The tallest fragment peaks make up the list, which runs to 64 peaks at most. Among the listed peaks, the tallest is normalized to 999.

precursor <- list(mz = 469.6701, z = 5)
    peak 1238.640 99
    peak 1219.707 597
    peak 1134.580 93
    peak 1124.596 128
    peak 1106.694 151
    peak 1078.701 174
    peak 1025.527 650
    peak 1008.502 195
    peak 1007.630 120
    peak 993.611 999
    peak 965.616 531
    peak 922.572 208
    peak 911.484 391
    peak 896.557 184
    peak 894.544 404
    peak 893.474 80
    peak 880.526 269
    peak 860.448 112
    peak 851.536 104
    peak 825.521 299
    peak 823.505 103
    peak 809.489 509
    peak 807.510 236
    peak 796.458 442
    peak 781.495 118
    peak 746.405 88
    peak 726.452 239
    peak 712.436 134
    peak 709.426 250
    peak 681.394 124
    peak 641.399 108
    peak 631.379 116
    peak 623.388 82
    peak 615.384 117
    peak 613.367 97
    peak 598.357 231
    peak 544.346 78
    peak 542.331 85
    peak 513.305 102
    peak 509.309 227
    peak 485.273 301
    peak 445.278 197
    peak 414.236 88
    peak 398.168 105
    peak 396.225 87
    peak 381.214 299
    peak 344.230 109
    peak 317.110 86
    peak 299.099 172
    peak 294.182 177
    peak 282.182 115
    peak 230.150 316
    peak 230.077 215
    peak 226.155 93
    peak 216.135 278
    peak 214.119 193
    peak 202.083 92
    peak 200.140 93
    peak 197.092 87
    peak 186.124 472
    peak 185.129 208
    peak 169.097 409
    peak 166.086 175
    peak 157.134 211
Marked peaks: {"y_1": 166.086, "y_2": 294.182, "y_3": 381.214, "y_4": 509.309, "y_6": 709.426, "y_7": 796.458, "y_8": 911.484, "y_9": 1025.527, "y_10": 1124.596, "y_11": 1238.640, "b_2": 185.129, "b_5": 485.273, "b_6": 598.357, "b_7": 726.452, "b_8": 825.521, "b_9": 922.572, "b_10": 993.611, "b_11": 1106.694, "y_8-H2O": 893.474, "y_9-NH3": 1008.502, "b_8-H2O": 807.510, "a_2": 157.134, "a_10": 965.616, "a_11": 1078.701, "int PA": 169.097, "int KG": 186.124, "int AK": 200.140, "int ND-CO": 202.083, "int NV": 214.119, "int KS": 216.135, "int ND": 230.077, "int TK": 230.150, "int PAI": 282.182, "int NDS-H2O": 299.099, "int NDS": 317.110, "int KSK": 344.230, "int PAIN": 396.225, "int KGDL": 414.236, "int TKSK": 445.278}
Best match: LAKGDLKVPAINVNDSVTKSKF
Posterior probability: 99%
Formula: C105H178N28O32
Monoisotopic mass: 2343.3162 Da
Bonds covered: 17 of 21
Species: Caenorhabditis elegans
Termini: one end was not made by the enzyme

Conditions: Species of origin: Caenorhabditis elegans. Experimental condition: strain: syp-4::ha(ie29); gfp::cosa-1(meIs8); genotype: HA-tagged SYP-4, GFP-tagged COSA-1; material: meiotic nuclei from germline; time: young adult (48 hours after L1); medium: peptone-enriched nematode growth medium with E. coli OP50; treatment: bait: anti-HA antibody (SYP-4::HA); extract: anti-HA immunoprecipitation, in-gel digestion. Digested with chymotrypsin.